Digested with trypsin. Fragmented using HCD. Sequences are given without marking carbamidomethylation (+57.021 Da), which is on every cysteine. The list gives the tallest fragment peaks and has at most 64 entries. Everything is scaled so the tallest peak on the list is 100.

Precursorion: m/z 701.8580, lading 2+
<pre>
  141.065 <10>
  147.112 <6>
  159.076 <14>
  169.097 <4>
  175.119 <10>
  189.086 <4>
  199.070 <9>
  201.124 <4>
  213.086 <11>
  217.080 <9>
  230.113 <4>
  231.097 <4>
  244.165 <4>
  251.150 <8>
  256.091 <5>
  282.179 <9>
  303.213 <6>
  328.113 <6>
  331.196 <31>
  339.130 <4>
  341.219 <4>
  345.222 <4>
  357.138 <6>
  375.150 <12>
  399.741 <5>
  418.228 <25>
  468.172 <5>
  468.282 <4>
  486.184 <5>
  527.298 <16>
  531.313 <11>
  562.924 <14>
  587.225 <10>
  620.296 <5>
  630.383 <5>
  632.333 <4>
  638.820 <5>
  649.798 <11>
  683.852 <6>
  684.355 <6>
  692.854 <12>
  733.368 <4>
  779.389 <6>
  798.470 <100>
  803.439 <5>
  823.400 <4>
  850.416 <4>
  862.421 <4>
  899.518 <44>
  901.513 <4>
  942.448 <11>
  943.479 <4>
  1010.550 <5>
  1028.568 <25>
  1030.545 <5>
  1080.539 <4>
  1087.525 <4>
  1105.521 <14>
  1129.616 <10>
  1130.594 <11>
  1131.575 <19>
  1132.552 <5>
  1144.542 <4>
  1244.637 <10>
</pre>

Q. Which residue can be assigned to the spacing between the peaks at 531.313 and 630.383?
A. gap=99.070; residue=valine (V); residue mass=99.068

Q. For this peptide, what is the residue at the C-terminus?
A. Lysine [K].

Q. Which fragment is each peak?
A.
m/z 147.112: y1 +K
m/z 331.196: y3 +PS
m/z 418.228: y4 +S
m/z 531.313: y5 +L
m/z 630.383: y6 +V
m/z 798.470: y8 +PA
m/z 399.741: y8^2
m/z 899.518: y9 +T
m/z 1028.568: y10 +Q[+0.9840]
m/z 1129.616: y11 +T
m/z 1244.637: y12 +D
m/z 159.076: b2 +GT
m/z 375.150: b4 +DT
m/z 1010.550: y10-H2O
m/z 141.065: b2-H2O
m/z 256.091: b3-H2O
m/z 357.138: b4-H2O
m/z 486.184: b5-H2O
m/z 587.225: b6-H2O
m/z 692.854: precursor-H2O^2
m/z 169.097: int. PA
m/z 189.086: int. TD-CO
m/z 199.070: int. TD-H2O
m/z 201.124: int. LS
m/z 213.086: int. TQ[+0.9840]-H2O
m/z 217.080: int. TD
m/z 231.097: int. TQ[+0.9840]
m/z 468.282: int. PAVLS

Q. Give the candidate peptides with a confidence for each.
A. GTDTQ[+0.9840]TPAVLSPSK (prob. 0.99)